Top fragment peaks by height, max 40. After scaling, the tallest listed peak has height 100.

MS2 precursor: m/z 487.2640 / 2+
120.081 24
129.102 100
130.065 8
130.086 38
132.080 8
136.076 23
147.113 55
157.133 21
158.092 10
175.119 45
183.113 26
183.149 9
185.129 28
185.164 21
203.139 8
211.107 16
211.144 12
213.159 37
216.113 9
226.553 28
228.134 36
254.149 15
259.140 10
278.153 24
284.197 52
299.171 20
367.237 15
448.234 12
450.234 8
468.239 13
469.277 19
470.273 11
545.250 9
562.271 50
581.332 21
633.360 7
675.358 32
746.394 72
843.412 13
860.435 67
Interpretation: INALNSWR
Match probability: 99%
Theoretical neutral mass: 972.5141 Da; Share of listed intensity explained: 37%; Bond coverage: 6 of 7; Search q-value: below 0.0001; Protein: Flagellin (Ferpe_1849, H9UEF6); Protein's organism: Fervidobacterium pennivorans; Observed mass: 972.513 Da; Order not fixed by the main ion series: S6-W7
Ions assigned: 746.394 [y6], 860.435 [y7], 562.271 [y4], 175.119 [y1], 228.134 [b2], 675.358 [y5], 299.171 [b3], 211.107 [b2-NH3], 843.412 [y7-NH3], 448.234 [y3], 158.092 [y1-NH3], 545.250 [y4-NH3]

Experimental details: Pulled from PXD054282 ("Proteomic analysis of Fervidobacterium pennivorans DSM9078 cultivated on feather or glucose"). The material is from Fervidobacterium pennivorans DSM 9078. The sample: strain: DSM 9078; genome: CP003260. Cleavage enzyme: trypsin. Instrument of acquisition: Orbitrap Exploris 480.